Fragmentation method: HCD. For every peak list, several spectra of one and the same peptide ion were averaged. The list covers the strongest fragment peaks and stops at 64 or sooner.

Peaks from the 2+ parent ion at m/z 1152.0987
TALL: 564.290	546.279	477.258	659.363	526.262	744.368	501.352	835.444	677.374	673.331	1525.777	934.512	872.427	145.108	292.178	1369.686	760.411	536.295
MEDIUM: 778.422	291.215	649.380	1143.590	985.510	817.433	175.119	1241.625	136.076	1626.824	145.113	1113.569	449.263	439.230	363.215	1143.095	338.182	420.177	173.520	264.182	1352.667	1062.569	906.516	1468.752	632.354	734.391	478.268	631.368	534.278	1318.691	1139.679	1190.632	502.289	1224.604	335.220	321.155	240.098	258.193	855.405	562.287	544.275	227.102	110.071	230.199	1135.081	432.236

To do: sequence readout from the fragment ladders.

Precursor at m/z 1152.0987 and 2+, hence neutral mass 2302.183 Da.

y series, read from the C-terminus, beginning at water plus a proton (19.018):
y1 175.119: +156.101 = R
y2 338.182: +163.063 = Y
y3 439.230: +101.048 = T
y4 526.262: +87.032 = S
y5 673.331: +147.069 = F
y6 744.368: +71.037 = A
y7 872.427: +128.059 = Q
y8 985.510: +113.083 = L/I
y9 1113.569: +128.059 = Q
y10 1241.625: +128.056 = Q
y11 1369.686: +128.061 = Q
y12 1468.752: +99.066 = V
y13 1525.777: +57.025 = G
y14 1626.824: +101.047 = T
Subtracting the last y ion from MH+: 676.37 = residues left unassigned

b ladder from the N-terminus, baseline proton = 1.007:
b1 292.178: +291.171 = F with the terminal +144.10
b2 363.215: +71.037 = A
b3 477.258: +114.043 = N
b4 564.290: +87.032 = S
b5 677.374: +113.084 = L/I
b6 778.422: +101.048 = T
b7 835.444: +57.022 = G
b8 934.512: +99.068 = V
b9 1062.569: +128.057 = Q
b10 1190.632: +128.063 = Q
b11 1318.691: +128.059 = Q

The spectrum is assigned to (itraq4)-FANSLTGVQQQLQAFSTYR, calculated mass 2302.183 Da. Note that the steps do not separate L from I.

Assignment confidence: almost certain
What each peak is: 564.290 = b4 | 546.279 = b4-H2O | 477.258 = b3 | 659.363 = b5-H2O | 526.262 = y4 | 744.368 = y6 | 835.444 = b7 | 677.374 = b5 | 673.331 = y5 | 1525.777 = y13 | 934.512 = b8 | 872.427 = y7 | 145.108 = intact tag | 292.178 = b1 | 1369.686 = y11 | 760.411 = b6-H2O | 536.295 = a4 | 778.422 = b6 | 649.380 = a5 | 1143.590 = parent-NH3(2+) | 985.510 = y8 | 817.433 = b7-H2O | 175.119 = y1 | 1241.625 = y10 | 136.076 = immonium Y | 1626.824 = y14 | 1113.569 = y9 | 449.263 = a3 | 439.230 = y3 | 363.215 = b2 | 1143.095 = parent-H2O(2+) | 338.182 = y2 | 264.182 = a1 | 1352.667 = y11-NH3 | 1062.569 = b9 | 906.516 = a8 | 1468.752 = y12 | 478.268 = b3 13C | 1318.691 = b11 | 1190.632 = b10 | 1224.604 = y10-NH3 | 335.220 = a2 | 321.155 = y2-NH3 | 855.405 = y7-NH3